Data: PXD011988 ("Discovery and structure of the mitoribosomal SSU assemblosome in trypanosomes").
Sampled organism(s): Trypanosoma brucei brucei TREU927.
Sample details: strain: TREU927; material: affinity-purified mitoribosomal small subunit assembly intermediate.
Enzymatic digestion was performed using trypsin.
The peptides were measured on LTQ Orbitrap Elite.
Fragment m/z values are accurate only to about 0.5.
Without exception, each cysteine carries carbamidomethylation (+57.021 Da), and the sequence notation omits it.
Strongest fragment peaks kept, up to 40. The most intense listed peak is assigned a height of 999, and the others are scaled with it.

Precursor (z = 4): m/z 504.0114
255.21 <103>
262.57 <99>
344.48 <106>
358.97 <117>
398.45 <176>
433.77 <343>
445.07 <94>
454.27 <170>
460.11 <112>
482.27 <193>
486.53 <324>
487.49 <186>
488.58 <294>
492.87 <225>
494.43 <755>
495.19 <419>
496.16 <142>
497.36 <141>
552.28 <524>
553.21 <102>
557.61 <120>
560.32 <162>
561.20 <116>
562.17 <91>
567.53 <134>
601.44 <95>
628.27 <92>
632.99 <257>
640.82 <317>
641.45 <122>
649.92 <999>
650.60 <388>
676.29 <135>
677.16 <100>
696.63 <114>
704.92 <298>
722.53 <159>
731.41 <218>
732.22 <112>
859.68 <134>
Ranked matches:
#1 RM[Oxidation]TFYPSAYELIQLHK (moderate, 80%)
What each peak is:
  433.77 y11 3+
  552.28 b4
  553.21 b4 13C
  567.53 b9 2+
  601.44 y10 2+
  649.92 y11 2+
  731.41 y12 2+